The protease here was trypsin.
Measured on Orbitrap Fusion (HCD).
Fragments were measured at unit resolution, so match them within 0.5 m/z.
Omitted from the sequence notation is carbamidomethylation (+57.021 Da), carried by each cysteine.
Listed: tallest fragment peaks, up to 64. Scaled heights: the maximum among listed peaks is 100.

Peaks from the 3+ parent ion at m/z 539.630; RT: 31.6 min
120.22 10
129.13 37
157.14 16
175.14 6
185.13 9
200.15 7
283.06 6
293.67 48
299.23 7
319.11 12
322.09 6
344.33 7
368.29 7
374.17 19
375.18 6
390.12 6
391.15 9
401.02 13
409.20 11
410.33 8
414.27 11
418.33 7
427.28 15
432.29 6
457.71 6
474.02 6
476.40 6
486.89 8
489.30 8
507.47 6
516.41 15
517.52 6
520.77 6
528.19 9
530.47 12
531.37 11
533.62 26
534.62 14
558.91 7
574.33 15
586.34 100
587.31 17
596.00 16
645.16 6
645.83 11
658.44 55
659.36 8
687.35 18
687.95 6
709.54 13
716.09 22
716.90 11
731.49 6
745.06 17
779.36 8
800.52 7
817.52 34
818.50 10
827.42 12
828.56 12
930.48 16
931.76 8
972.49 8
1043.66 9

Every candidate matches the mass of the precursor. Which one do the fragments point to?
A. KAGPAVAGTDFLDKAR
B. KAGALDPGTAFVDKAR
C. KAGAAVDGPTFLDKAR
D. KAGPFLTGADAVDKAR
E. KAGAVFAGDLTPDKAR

Option: E; peptide: KAGAVFAGDLTPDKAR. Series b and y, matched ions: 9 for A, 10 for B, 10 for C, 9 for D and 24 for E.

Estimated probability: 0.99
Annotated peaks: {"b3++": 129.13, "y1-H2O+": 157.14, "y1+": 175.14, "b2+": 200.15, "y5++": 293.67, "y6++": 344.33, "y3+": 374.17, "y3+ iso1": 375.18, "y7++ or b9-NH3++": 401.02, "b9++ or b5-H2O+": 409.20, "b5+": 427.28, "y9++": 486.89, "y4+": 489.30, "b11-H2O++": 507.47, "b11++": 516.41, "precursor-H2O+++": 533.62, "b6+": 574.33, "y5+": 586.34, "y5+ iso1": 587.31, "y11++": 596.00, "y12++": 645.83, "y6+": 687.35, "y14++": 709.54, "y15++": 745.06, "y7+": 800.52, "b9+": 817.52, "b9+ iso1": 818.50, "b10+": 930.48, "y9+": 972.49, "y10+": 1043.66}